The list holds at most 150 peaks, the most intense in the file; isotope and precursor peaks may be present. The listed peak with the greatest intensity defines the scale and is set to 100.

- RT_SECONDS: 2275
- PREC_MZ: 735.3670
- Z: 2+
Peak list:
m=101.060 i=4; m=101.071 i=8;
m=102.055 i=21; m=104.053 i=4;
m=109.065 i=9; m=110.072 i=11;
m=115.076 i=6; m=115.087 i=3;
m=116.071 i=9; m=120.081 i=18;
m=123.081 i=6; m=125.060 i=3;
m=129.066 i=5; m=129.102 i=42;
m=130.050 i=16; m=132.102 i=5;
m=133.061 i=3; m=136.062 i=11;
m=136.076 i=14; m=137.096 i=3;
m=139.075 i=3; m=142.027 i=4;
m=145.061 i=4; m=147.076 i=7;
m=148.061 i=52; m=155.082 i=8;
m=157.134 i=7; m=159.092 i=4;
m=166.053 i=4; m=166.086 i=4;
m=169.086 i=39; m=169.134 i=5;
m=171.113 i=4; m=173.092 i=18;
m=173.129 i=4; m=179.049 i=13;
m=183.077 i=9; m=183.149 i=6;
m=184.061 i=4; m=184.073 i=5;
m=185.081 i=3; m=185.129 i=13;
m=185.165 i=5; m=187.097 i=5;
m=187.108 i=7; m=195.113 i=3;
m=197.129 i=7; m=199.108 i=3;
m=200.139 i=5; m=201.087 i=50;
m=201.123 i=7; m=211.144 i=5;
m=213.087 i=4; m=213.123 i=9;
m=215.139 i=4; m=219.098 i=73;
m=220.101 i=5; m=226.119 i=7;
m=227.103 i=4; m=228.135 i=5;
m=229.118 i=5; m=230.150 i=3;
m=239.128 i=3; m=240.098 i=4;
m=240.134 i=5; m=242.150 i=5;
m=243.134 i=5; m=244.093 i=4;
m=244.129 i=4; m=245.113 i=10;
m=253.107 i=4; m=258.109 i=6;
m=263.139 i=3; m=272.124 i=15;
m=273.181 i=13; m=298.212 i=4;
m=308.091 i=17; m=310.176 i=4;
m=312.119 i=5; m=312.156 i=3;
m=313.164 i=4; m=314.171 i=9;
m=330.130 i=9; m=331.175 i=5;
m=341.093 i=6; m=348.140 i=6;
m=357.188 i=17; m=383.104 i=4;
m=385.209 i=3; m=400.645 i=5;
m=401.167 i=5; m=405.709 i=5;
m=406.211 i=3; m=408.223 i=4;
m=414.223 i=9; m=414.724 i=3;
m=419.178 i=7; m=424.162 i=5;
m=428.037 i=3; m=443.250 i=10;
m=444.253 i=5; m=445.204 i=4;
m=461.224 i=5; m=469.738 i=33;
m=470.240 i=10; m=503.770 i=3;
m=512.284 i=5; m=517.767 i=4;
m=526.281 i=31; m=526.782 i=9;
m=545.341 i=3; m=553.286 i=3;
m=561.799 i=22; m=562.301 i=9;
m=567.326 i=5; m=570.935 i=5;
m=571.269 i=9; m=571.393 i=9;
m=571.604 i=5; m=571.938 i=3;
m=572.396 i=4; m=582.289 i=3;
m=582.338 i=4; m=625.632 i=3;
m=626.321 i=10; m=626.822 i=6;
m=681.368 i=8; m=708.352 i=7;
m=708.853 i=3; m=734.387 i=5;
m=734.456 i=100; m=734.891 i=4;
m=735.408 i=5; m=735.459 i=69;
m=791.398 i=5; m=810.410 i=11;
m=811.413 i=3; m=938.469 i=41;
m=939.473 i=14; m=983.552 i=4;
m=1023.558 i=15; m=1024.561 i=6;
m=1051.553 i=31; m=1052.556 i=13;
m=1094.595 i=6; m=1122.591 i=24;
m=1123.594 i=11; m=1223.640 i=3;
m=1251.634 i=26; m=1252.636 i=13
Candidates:
1. AERPLNEQIAEAE (near certain, 99%)
Mods: none; Calculated mass: 1468.7158 Da; Explained intensity: 51%; Bond coverage: 10 of 12; Source protein: Secretogranin-3 (Scg3, P47867); Location: 41-53; Species: Mus musculus; Precursor neutral mass: 1468.719 Da
Ion assignments: 148.061 = y1; 219.098 = y2; 348.140 = y3; 419.178 = y4; 201.087 = b2; 357.188 = b3; 567.326 = b5; 681.368 = b6; 810.410 = b7; 405.709 = b7++; 938.469 = b8; 469.738 = b8++; 1051.553 = b9; 526.281 = b9++; 1122.591 = b10; 561.799 = b10++; 1251.634 = b11; 626.321 = b11++; 130.050 = y1-H2O; 330.130 = y3-H2O; 401.167 = y4-H2O; 183.077 = b2-H2O; 461.224 = b8-NH3++; 517.767 = b9-NH3++; 553.286 = b10-NH3++; 173.092 = a2; 1023.558 = a9; 1094.595 = a10; 1223.640 = a11; 157.134 = int(IA-CO); 183.149 = int(PL-CO); 185.129 = int(IA); 200.139 = int(LN-CO); 211.144 = int(PL); 228.135 = int(LN); 240.098 = int(EQ-H2O); 242.150 = int(QI); 244.093 = int(NE); 258.109 = int(EQ); 272.124 = int(AEA); 314.171 = int(IAE); 385.209 = int(IAEA); 582.289 = int(PLNEQ); 101.071 = imm Q; 102.055 = imm E; 220.101 = y2 iso1; 406.211 = b7++ iso1; 470.240 = b8++ iso1; 526.782 = b9++ iso1; 562.301 = b10++ iso1; 626.822 = b11++ iso1; 811.413 = b7 iso1; 939.473 = b8 iso1; 1024.561 = a9 iso1; 1052.556 = b9 iso1; 1123.594 = b10 iso1; 1252.636 = b11 iso1

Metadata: The sample was obtained from Mus musculus. Conditions of this sample: material: brain; strain: C57BL/KS; genotype: Lepr db/+; health: lean control; time: age 15 weeks. Keep in mind that nobody digested this sample with a protease before measuring it. Fragmented by HCD.